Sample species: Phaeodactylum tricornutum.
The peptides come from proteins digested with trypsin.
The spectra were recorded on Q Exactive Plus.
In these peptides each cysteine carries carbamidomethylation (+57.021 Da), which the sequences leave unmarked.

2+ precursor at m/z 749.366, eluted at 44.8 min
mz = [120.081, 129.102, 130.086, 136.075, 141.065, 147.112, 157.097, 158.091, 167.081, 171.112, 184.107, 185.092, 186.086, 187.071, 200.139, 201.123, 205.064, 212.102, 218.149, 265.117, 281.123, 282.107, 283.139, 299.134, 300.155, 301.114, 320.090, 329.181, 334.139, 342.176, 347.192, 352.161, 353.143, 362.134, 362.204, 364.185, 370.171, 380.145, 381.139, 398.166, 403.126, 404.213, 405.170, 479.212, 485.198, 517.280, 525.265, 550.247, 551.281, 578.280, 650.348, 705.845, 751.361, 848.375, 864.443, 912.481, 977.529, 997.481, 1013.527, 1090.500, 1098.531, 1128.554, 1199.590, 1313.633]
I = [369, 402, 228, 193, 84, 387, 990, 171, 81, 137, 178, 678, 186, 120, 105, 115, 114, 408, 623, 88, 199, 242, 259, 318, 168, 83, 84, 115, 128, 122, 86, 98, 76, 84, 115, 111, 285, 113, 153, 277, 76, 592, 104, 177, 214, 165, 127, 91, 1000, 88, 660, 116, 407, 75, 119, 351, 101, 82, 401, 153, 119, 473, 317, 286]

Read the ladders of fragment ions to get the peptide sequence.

Precursor m/z = 749.366, charge = 2+, neutral mass = 1496.717 Da.

y series, read from the C-terminus, starting from water plus a proton (19.018):
y1 147.112: +128.094 = K
y2 218.149: +71.037 = A
y3 347.192: +129.043 = E
y4 404.213: +57.021 = G
y5 551.281: +147.068 = F
y6 650.348: +99.067 = V
y8 912.481: +262.133 = possibly V + Y
y9 1013.527: +101.046 = T
y10 1128.554: +115.027 = D
y11 1199.590: +71.036 = A
y12 1313.633: +114.043 = N
From the last y ion to the whole peptide (MH+): 184.09 = possibly P + S

Here is the b series, read from the N-terminus and starting from a proton (1.007):
b2 185.092: +184.085 = possibly P + S
b3 299.134: +114.042 = N
b4 370.171: +71.037 = A
b5 485.198: +115.027 = D
b? 848.375: +363.177 = an unresolved gap

These singly charged ions give only part of the sequence: [184.085]NADT[262.133]VFGEAK.

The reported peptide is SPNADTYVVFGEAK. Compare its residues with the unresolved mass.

184.085: SP, 184.085 by calculation
262.133: YV, 262.132 by calculation
The peptide's calculated mass is 1496.715 Da.

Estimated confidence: 0.99
Explained peaks: 551.28 -> y5, 157.10 -> a2, 185.09 -> b2, 650.35 -> y6, 218.15 -> y2, 404.21 -> y4, 1128.55 -> y10, 212.10 -> int(PN), 129.10 -> y1-H2O, 1013.53 -> y9, 147.11 -> y1, 120.08 -> immonium F, 912.48 -> y8, 299.13 -> b3, 1199.59 -> y11, 1313.63 -> y12, 370.17 -> b4, 398.17 -> int(PNAD), 283.14 -> int(PNA), 282.11 -> b3-NH3, 130.09 -> y1-NH3, 485.20 -> b5, 281.12 -> b3-H2O, 136.08 -> immonium Y, 186.09 -> int(NA), 184.11 -> int(PN-CO), 479.21 -> int(DTYV), 158.09 -> int(NA-CO), 334.14 -> int(FGE), 342.18 -> a4, 187.07 -> int(AD), 705.85 -> y13++, 329.18 -> y3-H2O, 201.12 -> y2-NH3, 362.20 -> int(YVV), 380.15 -> int(DTY), 364.19 -> int(TYV), 200.14 -> y2-H2O, 352.16 -> b4-H2O, 265.12 -> int(TY), 347.19 -> y3, 362.13 -> int(DTY-H2O), 301.11 -> int(NAD), 167.08 -> b2-H2O, 353.14 -> b4-NH3, 848.38 -> b8